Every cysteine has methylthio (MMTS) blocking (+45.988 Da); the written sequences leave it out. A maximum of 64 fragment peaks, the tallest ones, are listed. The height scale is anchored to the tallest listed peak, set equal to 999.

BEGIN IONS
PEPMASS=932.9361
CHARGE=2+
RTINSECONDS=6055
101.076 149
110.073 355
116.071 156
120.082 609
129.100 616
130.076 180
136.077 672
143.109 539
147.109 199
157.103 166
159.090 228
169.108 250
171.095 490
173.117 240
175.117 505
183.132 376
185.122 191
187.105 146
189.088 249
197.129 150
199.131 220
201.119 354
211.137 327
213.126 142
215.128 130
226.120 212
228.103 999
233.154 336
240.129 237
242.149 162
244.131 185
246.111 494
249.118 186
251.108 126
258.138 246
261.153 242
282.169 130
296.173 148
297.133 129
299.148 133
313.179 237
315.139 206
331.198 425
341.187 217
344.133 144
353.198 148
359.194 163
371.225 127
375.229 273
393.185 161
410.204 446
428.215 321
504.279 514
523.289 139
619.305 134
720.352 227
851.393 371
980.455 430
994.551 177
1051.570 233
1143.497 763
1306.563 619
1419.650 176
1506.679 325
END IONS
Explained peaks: y1 +R 175.117, y3 +SL 375.229, y4 +E 504.279, y5 +D 619.305, y6 +T 720.352, y7 +M 851.393, y9 +YE 1143.497, y10 +Y 1306.563, y11 +L 1419.650, y12 +S 1506.679, b2 +ST 189.088, b3 +G 246.111, b4 +I 359.194, b4-18 341.187, b5-18 428.215, a4 331.198, immonium Y 136.077
Suggested sequence: STGISLYYEMTDESLR 0.99
PTMs: none
Calculated monoisotopic mass: 1863.8560 Da
Precursor error: +0.9 ppm
Intensity explained: 35%
Bonds covered: 12 of 15
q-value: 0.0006
Protein: Tr-type G domain-containing protein (KY290_033912, A0ABQ7U3L4)
Organism: Solanum tuberosum
Measured neutral mass: 1863.858 Da

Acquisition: The sample derives from Solanum tuberosum. Conditions of this sample: material: tuber tissue. The protein sample was treated with trypsin for digestion. Mass spectrometer: Q Exactive.